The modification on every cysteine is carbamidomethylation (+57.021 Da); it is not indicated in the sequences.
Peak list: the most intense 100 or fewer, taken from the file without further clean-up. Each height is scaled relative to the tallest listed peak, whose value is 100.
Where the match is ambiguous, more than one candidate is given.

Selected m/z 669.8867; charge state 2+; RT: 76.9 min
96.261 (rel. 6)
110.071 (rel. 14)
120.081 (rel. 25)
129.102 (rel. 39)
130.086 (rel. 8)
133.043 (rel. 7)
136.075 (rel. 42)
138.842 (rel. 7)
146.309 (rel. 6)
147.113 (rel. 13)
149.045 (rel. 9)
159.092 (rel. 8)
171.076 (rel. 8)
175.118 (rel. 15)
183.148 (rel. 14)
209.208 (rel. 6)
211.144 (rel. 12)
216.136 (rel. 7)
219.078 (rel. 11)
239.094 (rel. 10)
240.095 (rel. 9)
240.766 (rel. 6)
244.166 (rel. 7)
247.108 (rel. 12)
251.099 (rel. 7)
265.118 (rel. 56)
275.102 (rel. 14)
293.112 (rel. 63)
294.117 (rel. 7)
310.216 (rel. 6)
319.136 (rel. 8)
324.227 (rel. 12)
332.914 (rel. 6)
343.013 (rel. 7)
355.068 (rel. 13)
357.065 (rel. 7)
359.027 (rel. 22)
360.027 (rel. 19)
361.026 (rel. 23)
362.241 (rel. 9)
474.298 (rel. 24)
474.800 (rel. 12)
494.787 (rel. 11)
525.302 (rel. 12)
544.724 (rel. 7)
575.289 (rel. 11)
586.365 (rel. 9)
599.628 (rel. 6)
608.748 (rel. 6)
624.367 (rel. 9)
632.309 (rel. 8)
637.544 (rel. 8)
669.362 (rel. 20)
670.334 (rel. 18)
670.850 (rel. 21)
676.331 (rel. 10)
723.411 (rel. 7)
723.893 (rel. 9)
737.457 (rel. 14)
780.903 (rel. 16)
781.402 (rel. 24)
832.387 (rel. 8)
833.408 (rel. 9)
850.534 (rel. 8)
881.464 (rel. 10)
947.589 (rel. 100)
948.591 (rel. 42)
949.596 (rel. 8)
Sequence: EYVPLLVYSKK 99%
Elemental formula: C65H103N13O17 | Monoisotopic mass: 1337.7595 Da | Precursor mass error: -0.5 ppm | Matched intensity: 50% | Bonds covered: 8 of 10 | Protein: Phosphopentomutase (deoB, A0ABN3ZCT4) | Protein's organism: Bacillus atrophaeus | Measured neutral mass: 1337.759 Da | Order taken from the database: E1-Y2, S9-K10
What each peak is:
y1 147.113
y3 362.241
y4 525.302
y5 624.367
y6 737.457
y7 850.534
y8 947.589
y8++ 474.298
b2 293.112
y1-H2O 129.102
y1-NH3 130.086
b2-H2O 275.102
a2 265.118
int. PL-CO 183.148
int. PL 211.144
int. PLL 324.227
imm(Y) 136.075
b2 isotope 294.117
y8++ isotope 474.800
y8 isotope 948.591
y8 2nd isotope 949.596

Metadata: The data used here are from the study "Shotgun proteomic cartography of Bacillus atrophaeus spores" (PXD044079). The sample is from Bacillus atrophaeus ATCC 9372. Sample conditions: strain: ATCC 9372; material: spores; extract: SDS-PAGE single band, trypsin digest. The proteins had been digested by trypsin. For these measurements the instrument was Q Exactive HF.